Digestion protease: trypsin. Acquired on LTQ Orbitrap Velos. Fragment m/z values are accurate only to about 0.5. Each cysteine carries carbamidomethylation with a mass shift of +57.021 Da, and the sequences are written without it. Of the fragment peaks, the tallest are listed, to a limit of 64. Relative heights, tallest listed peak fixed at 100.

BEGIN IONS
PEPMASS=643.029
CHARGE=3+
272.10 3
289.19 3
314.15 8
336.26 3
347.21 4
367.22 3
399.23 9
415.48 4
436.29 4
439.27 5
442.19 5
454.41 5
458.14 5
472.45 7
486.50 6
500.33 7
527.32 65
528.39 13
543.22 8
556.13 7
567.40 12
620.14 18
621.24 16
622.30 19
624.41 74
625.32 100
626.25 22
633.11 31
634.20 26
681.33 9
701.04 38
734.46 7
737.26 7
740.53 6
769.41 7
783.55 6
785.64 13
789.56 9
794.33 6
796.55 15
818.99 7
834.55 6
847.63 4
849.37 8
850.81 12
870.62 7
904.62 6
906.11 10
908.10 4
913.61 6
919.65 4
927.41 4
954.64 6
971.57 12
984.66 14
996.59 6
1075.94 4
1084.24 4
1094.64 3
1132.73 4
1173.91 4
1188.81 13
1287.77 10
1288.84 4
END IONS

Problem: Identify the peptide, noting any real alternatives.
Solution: NIILLACDAFGVLPPVSK
Confidence: 99%

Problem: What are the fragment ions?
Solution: 527.32 y5, 701.04 b13++, 796.55 y8, 984.66 b9, 528.39 y5 isotope, 1188.81 b11, 850.81 y16++, 567.40 b5, 1287.77 b12, 399.23 y8++, 681.33 y13++, 472.45 y9++, 913.61 b8, 454.41 b4, 436.29 b4-H2O, 847.63 b16++, 1288.84 b12 isotope